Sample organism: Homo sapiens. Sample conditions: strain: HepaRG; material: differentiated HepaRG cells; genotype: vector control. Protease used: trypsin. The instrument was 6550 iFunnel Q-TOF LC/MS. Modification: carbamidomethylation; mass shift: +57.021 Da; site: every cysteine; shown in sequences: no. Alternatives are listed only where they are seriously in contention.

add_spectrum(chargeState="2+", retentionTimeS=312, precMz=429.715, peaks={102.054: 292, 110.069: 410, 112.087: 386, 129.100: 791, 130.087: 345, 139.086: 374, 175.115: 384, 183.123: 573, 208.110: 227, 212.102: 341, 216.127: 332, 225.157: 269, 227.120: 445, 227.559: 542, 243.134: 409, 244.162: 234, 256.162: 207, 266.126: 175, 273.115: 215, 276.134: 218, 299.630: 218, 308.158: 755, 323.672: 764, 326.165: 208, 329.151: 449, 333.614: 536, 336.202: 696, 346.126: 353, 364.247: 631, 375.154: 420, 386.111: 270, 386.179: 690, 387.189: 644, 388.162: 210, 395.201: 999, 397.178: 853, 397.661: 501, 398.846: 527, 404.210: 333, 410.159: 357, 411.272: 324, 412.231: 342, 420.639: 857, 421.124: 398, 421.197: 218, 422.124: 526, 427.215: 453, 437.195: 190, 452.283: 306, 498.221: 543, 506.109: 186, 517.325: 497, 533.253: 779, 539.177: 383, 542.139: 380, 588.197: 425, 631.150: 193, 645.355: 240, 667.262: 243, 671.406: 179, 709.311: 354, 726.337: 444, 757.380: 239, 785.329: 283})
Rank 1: VEPEQEK (moderate, 65%)
Neutral mass: 857.415 Da
Fragment ions: Imm-E at 102.054, y1-NH3 at 130.087, b3-H2O at 308.158, b3 at 326.165, y3-NH3 at 387.189, y3 at 404.210, precursor-NH3^2+ at 421.197, b4-H2O at 437.195, y4 at 533.253